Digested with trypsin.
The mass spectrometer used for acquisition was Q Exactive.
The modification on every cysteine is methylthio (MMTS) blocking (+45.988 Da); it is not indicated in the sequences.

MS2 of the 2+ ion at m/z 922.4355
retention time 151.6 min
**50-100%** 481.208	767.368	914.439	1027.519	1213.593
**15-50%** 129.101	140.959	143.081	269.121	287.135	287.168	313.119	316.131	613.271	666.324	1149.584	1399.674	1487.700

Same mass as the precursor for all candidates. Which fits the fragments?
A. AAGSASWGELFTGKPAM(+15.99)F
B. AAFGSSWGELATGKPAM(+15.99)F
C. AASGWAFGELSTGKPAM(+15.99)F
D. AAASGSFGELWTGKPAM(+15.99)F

The answer is AAGSASWGELFTGKPAM(+15.99)F, option A.

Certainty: 0.99
What each peak is:
b2	143.081
b4-H2O	269.121
b4	287.135
internal-TGK	287.168
y2	313.119
internal-PAM(+15.99)	316.131
y4	481.208
b7-H2O	613.271
y6	666.324
y7	767.368
y8	914.439
y9	1027.519
y11-CH4SO	1149.584
y11	1213.593
y12	1399.674